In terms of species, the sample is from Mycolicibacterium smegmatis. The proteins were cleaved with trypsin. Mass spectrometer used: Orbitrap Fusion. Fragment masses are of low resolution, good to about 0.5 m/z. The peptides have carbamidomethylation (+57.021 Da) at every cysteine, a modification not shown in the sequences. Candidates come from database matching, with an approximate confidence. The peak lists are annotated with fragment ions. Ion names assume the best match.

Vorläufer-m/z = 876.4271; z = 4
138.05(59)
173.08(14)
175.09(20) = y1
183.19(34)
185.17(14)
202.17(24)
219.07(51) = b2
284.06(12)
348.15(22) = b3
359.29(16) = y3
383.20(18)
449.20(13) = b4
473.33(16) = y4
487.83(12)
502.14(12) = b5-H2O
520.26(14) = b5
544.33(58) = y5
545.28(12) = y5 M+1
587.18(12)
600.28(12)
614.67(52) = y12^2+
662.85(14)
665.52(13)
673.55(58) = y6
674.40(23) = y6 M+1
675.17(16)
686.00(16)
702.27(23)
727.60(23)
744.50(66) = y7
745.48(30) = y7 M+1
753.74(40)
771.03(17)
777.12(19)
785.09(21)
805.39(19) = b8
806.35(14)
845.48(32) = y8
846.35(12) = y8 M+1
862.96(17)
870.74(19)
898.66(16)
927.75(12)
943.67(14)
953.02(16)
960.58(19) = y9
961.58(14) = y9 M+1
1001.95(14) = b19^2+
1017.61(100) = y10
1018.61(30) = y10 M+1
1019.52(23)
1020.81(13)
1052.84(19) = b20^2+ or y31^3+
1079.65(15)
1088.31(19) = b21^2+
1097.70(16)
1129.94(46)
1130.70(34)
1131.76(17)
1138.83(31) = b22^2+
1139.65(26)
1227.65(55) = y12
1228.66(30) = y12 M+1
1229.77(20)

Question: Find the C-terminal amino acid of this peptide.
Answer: Arginine, i.e. R.

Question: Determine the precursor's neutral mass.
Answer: Computed: 3501.679 Da. Method: (m/z − 1.00728) × 4.

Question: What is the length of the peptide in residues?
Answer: Residues: 34.

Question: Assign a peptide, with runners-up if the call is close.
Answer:
* AM(+15.99)ETAGLDPKDIDHVNAHATATPIGDTAEANALR - 99%

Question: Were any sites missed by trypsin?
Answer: 1, C-terminal to K10.

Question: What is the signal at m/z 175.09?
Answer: Identity of m/z 175.09: y1 - the last residue (R), charge 1+.